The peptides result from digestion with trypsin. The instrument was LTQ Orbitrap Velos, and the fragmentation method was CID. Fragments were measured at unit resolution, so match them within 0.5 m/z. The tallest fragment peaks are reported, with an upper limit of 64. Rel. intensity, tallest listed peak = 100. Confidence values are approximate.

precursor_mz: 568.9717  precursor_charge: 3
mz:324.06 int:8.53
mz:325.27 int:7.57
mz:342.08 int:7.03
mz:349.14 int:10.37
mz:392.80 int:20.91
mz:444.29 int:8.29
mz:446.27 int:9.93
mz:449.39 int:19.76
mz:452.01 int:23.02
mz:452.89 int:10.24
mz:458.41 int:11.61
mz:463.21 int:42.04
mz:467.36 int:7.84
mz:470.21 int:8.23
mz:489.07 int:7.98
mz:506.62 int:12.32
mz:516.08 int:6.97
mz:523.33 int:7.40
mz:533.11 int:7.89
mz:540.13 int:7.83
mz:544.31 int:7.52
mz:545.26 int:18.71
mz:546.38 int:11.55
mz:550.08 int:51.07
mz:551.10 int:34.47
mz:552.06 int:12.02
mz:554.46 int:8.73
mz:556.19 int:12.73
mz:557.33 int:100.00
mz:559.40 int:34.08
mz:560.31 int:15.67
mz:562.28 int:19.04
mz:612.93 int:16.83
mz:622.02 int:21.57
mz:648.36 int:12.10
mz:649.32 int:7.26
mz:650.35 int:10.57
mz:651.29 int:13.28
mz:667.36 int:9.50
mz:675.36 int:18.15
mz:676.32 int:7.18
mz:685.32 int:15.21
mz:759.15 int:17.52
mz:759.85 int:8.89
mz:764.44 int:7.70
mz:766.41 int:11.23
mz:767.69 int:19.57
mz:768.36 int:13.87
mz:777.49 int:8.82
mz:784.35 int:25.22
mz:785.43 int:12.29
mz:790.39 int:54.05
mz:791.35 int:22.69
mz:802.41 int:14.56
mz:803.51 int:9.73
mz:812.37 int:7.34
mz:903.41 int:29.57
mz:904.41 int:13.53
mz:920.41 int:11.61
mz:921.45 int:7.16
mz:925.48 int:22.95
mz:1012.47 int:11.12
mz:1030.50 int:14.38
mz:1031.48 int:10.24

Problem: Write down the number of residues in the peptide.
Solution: The peptide has 17 residues.

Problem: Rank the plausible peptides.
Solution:
* VATATTASVLDIVNSDK | 99%

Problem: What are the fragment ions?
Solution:
y3+ 349.14
b5+ 444.29
b10-H2O++ 449.39
b10++ 458.41
y4+ 463.21
y5-H2O+ 544.31
b6+ or y10++ 545.26
y5+ 562.28
b13-H2O++ 612.93
b13++ 622.02
y6+ 675.36
y6+ iso1 676.32
b8-H2O+ 685.32
y15++ 768.36
y7+ 790.39
y7+ iso1 791.35
b9+ 802.41
y8+ 903.41
y8+ iso1 904.41
b11-H2O+ 1012.47
b11+ 1030.50
b11+ iso1 1031.48